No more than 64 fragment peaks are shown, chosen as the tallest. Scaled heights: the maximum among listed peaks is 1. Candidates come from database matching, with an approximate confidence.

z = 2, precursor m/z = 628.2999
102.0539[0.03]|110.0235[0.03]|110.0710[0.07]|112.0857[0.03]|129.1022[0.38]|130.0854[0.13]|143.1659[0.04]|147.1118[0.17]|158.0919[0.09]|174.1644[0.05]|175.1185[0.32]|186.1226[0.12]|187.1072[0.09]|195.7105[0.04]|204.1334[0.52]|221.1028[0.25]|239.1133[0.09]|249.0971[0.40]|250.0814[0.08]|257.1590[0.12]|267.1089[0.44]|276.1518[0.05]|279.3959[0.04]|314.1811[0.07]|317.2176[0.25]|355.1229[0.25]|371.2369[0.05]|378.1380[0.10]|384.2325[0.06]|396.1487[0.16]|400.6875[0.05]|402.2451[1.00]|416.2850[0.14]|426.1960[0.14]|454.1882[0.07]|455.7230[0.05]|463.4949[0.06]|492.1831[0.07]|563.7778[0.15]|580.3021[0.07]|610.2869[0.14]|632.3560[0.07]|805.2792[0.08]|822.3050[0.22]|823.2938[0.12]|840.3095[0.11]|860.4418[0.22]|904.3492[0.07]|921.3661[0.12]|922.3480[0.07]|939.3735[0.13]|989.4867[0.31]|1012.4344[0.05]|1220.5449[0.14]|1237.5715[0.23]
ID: EHENNTDVLGK (99%)
PTMs: none; Calculated monoisotopic mass: 1254.5840 Da; Mass error: +1.0 ppm; Intensity explained: 57%; Cleavages seen: 8 of 10; Measured neutral mass: 1254.585 Da
Identified fragments: 102.05 -> a1, 110.07 -> imm. H, 129.10 -> y1-H2O, 130.09 -> y1-NH3, 147.11 -> y1, 186.12 -> y2-H2O, 187.11 -> y2-NH3, 204.13 -> y2, 239.11 -> a2, 249.10 -> b2-H2O, 257.16 -> y5-H2O^2, 267.11 -> b2, 317.22 -> y3, 378.14 -> b3-H2O, 396.15 -> b3, 416.29 -> y4, 492.18 -> b4-H2O, 563.78 -> y10^2, 632.36 -> y6, 822.31 -> b7-H2O, 823.29 -> b7-NH3, 840.31 -> b7, 860.44 -> y8, 921.37 -> b8-H2O, 922.35 -> b8-NH3, 939.37 -> b8, 989.49 -> y9

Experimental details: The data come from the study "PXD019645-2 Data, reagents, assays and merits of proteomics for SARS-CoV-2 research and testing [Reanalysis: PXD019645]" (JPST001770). The enzyme used for digestion was trypsin. Spectra from Orbitrap Fusion Lumos.